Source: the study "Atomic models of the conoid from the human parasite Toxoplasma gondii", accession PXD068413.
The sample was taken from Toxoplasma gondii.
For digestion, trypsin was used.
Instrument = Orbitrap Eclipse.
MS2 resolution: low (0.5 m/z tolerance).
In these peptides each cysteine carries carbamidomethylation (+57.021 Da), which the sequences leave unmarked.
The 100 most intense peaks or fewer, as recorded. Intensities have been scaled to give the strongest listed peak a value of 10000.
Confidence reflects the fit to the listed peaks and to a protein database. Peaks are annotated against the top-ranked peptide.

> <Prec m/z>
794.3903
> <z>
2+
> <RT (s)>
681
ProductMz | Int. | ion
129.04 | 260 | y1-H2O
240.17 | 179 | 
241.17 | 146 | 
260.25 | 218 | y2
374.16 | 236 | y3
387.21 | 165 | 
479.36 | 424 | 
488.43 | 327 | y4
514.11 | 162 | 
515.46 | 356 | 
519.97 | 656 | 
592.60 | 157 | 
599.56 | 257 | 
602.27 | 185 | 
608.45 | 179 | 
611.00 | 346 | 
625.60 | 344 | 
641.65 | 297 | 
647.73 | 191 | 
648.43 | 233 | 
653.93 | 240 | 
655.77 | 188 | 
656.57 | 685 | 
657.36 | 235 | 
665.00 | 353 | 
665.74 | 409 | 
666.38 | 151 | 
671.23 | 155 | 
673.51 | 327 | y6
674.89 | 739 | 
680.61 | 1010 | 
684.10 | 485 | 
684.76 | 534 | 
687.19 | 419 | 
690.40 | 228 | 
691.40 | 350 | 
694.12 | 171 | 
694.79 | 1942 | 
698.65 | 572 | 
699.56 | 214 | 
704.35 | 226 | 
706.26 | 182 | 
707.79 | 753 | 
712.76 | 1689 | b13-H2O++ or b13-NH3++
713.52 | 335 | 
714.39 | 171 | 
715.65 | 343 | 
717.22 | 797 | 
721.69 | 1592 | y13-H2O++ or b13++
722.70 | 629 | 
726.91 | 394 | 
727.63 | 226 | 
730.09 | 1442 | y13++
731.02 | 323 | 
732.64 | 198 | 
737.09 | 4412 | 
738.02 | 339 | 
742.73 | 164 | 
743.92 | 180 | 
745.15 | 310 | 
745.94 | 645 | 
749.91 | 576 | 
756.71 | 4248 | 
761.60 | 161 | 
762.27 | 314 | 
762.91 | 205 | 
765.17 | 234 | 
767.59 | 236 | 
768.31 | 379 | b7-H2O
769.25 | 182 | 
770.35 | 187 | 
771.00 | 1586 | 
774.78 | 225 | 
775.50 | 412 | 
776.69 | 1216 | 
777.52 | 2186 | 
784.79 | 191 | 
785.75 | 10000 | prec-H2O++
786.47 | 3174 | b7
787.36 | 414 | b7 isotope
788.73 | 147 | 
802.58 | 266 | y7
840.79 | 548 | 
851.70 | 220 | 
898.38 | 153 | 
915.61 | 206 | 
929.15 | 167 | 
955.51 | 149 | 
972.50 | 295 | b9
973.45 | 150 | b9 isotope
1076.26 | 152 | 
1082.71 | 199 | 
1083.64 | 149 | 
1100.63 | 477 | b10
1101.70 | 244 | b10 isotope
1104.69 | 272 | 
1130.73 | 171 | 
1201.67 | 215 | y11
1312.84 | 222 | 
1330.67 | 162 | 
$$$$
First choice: QEEAGRDEGKNNLK
P(correct): 99%
Mods: none | Formula: C63H106N22O26 | Theoretical neutral mass: 1586.7649 Da | Precursor error: +0.7 ppm | Intensity explained: 36% | Bonds covered: 8 of 13 | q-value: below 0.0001 | Organism: Toxoplasma gondii | Observed mass: 1586.766 Da